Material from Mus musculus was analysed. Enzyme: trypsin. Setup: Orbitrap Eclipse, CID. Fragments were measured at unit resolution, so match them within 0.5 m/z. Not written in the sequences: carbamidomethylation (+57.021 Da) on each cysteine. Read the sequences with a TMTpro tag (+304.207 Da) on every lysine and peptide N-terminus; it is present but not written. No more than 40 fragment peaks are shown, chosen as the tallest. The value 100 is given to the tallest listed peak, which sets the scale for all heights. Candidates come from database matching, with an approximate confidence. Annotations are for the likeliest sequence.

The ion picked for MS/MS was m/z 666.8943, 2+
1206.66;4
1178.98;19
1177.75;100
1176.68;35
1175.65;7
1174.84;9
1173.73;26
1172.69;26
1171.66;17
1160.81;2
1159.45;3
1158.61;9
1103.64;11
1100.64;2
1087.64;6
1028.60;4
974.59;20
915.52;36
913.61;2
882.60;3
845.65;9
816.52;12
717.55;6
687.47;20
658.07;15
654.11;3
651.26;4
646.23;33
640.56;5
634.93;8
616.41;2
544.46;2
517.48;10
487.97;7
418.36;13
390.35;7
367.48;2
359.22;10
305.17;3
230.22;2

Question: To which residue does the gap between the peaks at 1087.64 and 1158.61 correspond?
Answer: The separation is 70.97, consistent with alanine (A) at residue mass 71.04.

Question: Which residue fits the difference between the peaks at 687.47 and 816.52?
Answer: Gap 129.05: glutamate (E), residue mass 129.04.

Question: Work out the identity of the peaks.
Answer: y_3 359.22, a_1 390.35, b_1 418.36, b_2 517.48, y_5 616.41, b_3 646.23, precursor-H2O++ 658.07, y_6 687.47, b_4 717.55, y_7 816.52, b_5 845.65, y_8 915.52, b_6 974.59, b_7 1087.64, b_8 1158.61, b_8 isotope 1159.45

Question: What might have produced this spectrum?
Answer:
  LVEAQELAR: confident

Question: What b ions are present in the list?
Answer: b1, b2, b3, b4, b5, b6, b7 and b8.

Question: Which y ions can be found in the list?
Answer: y3, y5, y6, y7 and y8.

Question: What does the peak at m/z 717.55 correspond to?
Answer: The ion observed at m/z 717.55 is b_4. It represents the first 4 residues (LVEA), charge 1+.

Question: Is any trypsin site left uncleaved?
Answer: There are none.